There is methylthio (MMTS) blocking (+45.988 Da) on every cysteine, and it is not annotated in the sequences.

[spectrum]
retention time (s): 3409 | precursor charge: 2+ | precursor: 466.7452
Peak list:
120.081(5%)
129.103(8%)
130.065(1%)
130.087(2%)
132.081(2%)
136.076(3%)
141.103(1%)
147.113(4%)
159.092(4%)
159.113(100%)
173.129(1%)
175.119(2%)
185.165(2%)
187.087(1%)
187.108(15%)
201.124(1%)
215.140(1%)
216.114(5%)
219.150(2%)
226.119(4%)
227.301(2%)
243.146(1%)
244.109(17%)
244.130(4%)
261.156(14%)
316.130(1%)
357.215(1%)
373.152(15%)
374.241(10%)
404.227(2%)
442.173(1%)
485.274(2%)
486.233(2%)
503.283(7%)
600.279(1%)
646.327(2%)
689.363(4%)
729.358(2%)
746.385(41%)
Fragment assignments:
129.103: y1-H2O+
130.087: y1-NH3+
147.113: y1+
159.092: imm(W)
159.113: a2+
187.108: b2+
216.114: internal GW-CO
226.119: b3-H2O+
243.146: y2-H2O+
244.109: internal GW
244.130: b3+
261.156: y2+
316.130: internal WE
357.215: y3-NH3+
373.152: internal GWE
374.241: y3+
485.274: y4-H2O+
486.233: internal GWEL
503.283: y4+
689.363: y5+
729.358: y6-NH3+
746.385: y6+
Call: SVGWELNK
Certainty: firm
Modified residues: none
Chemical formula: C42H65N11O13
Matched intensity: 89%
Bond coverage: 6 of 7
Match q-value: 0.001
Measured neutral mass: 931.476 Da
Order taken from the database: S1-V2

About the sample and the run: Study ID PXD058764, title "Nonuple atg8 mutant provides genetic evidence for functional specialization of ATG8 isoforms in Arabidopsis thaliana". The analysed material came from Arabidopsis thaliana. Sample conditions: strain: Col-0; material: seedlings, 7-day-old; extract: streptavidin pull-down of biotinylated proteins, on-bead trypsin digest. The protein sample was treated with trypsin for digestion. Fragmentation by HCD; spectra measured on Orbitrap Exploris 480.